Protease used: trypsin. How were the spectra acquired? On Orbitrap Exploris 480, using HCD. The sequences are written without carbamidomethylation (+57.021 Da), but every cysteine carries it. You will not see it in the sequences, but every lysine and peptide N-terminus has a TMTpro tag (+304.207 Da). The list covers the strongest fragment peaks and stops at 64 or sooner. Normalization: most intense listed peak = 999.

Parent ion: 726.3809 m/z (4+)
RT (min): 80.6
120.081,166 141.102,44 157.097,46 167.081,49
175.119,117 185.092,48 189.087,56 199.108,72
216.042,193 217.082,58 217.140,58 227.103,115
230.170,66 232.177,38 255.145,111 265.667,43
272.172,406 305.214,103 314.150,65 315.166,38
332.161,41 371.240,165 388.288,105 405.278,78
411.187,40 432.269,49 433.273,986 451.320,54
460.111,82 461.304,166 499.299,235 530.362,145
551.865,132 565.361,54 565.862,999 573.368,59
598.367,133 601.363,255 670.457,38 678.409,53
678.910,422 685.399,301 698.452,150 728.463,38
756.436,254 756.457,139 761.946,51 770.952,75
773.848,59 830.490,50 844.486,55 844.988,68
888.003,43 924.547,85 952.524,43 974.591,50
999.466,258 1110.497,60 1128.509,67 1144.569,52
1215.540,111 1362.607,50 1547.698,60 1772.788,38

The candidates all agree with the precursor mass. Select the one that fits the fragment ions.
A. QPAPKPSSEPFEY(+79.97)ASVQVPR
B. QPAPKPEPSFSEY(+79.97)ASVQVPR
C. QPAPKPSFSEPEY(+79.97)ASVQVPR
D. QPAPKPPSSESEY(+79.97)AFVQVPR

Option B. Looking at matched b and y ions, we get 15 for A, 21 for B, 15 for C and 9 for D.

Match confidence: confident
Peaks accounted for:
imm(F): 120.08
int. PS-CO: 157.10
int. PS-H2O: 167.08
y1: 175.12
int. PS: 185.09
int. SE-CO: 189.09
int. PE-CO: 199.11
imm(Y(ph)): 216.04
int. SE: 217.08
int. PE: 227.10
y2-NH3: 255.15
y2: 272.17
intact tag: 305.21
int. PSF-H2O: 314.15
int. SVQ: 315.17
int. PSF: 332.16
y3: 371.24
a1: 405.28
int. PEPS: 411.19
b1: 433.27
int. SEY(+79.97): 460.11
y4: 499.30
int. PK: 530.36
b5++: 565.86
a3: 573.37
y5: 598.37
b3: 601.36
b7++: 678.91
y6: 685.40
int. PAPK: 698.45
y7: 756.44
int. PKPE: 756.46
b9-H2O++: 761.95
b9++: 770.95
y13++: 773.85
b10++: 844.49
b10++ isotope: 844.99
b11++: 888.00
int. PAPKPE: 924.55
b12++: 952.52
y8: 999.47
y9-H2O: 1110.50
y9: 1128.51
b15-NH3++: 1144.57
y10: 1215.54
y11: 1362.61
y15: 1772.79